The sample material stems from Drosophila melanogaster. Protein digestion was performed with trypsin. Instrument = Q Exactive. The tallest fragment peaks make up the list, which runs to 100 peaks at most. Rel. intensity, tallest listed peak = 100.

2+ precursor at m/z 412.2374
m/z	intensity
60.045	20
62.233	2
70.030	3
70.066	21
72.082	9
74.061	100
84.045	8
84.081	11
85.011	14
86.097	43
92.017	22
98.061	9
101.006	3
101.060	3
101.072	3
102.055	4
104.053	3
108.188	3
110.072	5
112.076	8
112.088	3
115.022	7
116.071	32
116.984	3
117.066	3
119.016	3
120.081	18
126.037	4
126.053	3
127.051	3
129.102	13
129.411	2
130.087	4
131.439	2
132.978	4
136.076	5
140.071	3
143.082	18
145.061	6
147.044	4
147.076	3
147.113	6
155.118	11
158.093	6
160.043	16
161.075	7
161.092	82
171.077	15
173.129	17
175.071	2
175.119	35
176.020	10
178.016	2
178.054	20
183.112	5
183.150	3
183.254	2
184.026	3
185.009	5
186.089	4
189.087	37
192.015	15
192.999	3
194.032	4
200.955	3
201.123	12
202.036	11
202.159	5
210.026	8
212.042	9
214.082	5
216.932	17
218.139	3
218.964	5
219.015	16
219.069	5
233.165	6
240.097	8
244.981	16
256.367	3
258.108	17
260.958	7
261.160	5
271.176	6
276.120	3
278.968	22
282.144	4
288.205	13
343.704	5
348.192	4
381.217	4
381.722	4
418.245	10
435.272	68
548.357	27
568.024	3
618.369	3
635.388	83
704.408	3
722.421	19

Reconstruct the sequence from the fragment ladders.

Precursor m/z 412.2374 at 2+ works out to 822.460 Da neutral mass.

With water plus a proton (19.018) as the starting point, the y ladder from the C-terminus reads:
y1 175.119: +156.101 = R
y2 288.205: +113.086 = L/I
y3 435.272: +147.067 = F
y4 548.357: +113.085 = L/I
y5 635.388: +87.031 = S
y6 722.421: +87.033 = S
What remains between the final y ion and the whole peptide (MH+)? 101.05 = T

b series read N-terminus first; origin at a proton (1.007):
b2 189.087: +188.080 = tentatively G + M, or S + T, order unknown
b3 276.120: +87.033 = S

matched_peptide = TSSIFLR; calculated_mass = 822.460 Da. These steps cannot tell L from I.

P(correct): 99%
Peak labels: 175.119 y1, 288.205 y2, 435.272 y3, 548.357 y4, 635.388 y5, 722.421 y6, 189.087 b2, 276.120 b3, 158.093 y1-NH3, 271.176 y2-NH3, 418.245 y3-NH3, 704.408 y6-H2O, 171.077 b2-H2O, 258.108 b3-H2O, 74.061 a1, 161.092 a2, 147.076 internal SS-CO, 173.129 internal SI-CO, 175.071 internal SS, 183.112 internal SI-H2O, 201.123 internal SI, 233.165 internal IF-CO, 261.160 internal IF, 348.192 internal SIF, 60.045 imm. S, 86.097 imm. L/I, 112.088 imm. R-NH3, 120.081 imm. F